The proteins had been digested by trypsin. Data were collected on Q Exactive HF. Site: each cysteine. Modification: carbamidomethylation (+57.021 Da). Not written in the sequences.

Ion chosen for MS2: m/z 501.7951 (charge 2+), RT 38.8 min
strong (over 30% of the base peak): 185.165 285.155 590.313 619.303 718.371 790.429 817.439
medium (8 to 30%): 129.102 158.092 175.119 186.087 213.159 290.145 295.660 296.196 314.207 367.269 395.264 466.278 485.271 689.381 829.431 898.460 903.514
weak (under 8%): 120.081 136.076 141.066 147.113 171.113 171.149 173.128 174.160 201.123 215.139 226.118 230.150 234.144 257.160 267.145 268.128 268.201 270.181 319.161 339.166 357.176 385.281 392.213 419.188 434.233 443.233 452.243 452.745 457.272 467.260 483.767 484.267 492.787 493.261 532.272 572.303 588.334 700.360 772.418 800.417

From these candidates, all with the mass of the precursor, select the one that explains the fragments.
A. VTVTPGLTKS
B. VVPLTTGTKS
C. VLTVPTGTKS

C; VLTVPTGTKS.

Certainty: 99%
Ion assignments:
y6 590.313
y8 790.429
a2 185.165
b2 213.159
b3-H2O 296.196
int(PTGTK) 485.271
b3 314.207
y7 689.381
y6(2+) 295.660
b4-H2O 395.264
y9 903.514
int(PTGT) 357.176
y6-H2O 572.303
int(TV-CO) 173.128
y5 493.261
y4 392.213
y2 234.144
int(TV) 201.123
int(LT) 215.139
y8-H2O 772.418
parent-H2O(2+) 492.787
int(TK) 230.150